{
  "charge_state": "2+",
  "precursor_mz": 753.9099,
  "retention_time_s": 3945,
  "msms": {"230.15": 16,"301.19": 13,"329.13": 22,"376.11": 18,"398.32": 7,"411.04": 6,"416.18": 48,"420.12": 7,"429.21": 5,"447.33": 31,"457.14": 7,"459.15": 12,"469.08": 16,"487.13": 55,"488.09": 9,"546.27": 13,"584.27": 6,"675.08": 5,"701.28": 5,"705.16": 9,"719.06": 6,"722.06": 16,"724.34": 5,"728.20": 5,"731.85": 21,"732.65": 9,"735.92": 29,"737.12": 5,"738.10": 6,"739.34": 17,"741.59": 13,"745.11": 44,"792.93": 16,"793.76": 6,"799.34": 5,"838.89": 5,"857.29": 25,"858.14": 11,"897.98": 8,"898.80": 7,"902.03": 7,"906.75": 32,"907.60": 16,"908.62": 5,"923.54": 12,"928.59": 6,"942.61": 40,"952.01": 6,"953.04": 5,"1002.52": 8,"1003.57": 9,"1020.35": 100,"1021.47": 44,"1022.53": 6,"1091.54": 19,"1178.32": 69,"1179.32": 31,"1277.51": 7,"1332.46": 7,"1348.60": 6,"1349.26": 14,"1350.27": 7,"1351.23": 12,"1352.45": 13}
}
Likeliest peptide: (+229.16)-VSAPPSAASTFSR, firm, 99%
Modifications: a TMT 6/10/11-plex tag on the N-terminus | Elemental formula: C63[13C]4H108N17[15N]O21 | Calculated mass: 1505.8041 Da | Cleavages seen: 6 of 12 | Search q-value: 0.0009 | Protein match: Synaptopodin (Synpo, Q8CC35) | Species: Mus musculus | Observed mass: 1505.805 Da | Residues the ladder does not order: P5-S6, A7-S12
Fragment matches: 301.19 -> a1 | 329.13 -> b1 | 398.32 -> b2-H2O | 416.18 -> b2 | 459.15 -> a3 | 469.08 -> b3-H2O | 487.13 -> b3 | 488.09 -> b3 13C | 546.27 -> y11++ | 584.27 -> b4 | 739.34 -> y7 | 745.11 -> precursor-H2O++ | 923.54 -> y9 | 1002.52 -> y10-H2O | 1020.35 -> y10 | 1021.47 -> y10 13C | 1091.54 -> y11 | 1178.32 -> y12 | 1179.32 -> y12 13C | 1332.46 -> b12

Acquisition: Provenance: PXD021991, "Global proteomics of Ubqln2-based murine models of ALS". Species listed for the study: Homo sapiens and Mus musculus. Sample details: material: hippocampus; tmt channels: Ubqln2 knockout and wild type littermates mixed; method: TMT10-plex SPS-MS3, Orbitrap Fusion; fraction: 6. Proteolytic enzyme: trypsin. Fragmented using CID. Fragments were measured at unit resolution, so match them within 0.5 m/z.